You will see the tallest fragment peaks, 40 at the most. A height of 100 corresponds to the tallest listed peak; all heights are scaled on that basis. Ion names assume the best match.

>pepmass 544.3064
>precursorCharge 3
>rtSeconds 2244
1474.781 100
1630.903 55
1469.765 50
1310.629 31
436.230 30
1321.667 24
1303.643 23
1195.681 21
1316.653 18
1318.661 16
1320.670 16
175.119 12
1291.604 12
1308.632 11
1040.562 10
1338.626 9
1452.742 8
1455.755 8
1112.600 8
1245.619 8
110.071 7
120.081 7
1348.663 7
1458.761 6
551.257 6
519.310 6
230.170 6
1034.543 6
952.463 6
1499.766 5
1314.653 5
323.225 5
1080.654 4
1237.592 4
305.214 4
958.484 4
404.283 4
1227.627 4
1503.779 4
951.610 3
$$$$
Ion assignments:
175.119: y1
436.230: y3
551.257: y4
1112.600: y6
1227.627: y7
404.283: b1
519.310: b2
951.610: b3
1080.654: b4
1195.681: b5
1630.903: parent
120.081: immonium F
305.214: intact tag
Proposed peptide: (+304.21)-VDK(+304.21)EDFNR 99%
Calculated mass: 1629.8972 Da
Mass error: +0.1 ppm
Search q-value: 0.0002
Source protein: Rap guanine nucleotide exchange factor 4 (Rapgef4, D3KR63)
Location: 448-455
Species: Rattus norvegicus

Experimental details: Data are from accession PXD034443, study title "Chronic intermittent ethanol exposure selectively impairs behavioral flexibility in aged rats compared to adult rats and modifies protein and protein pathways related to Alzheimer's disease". The sample comes from Rattus norvegicus. The proteins were cleaved with trypsin. Recorded on Q Exactive HF.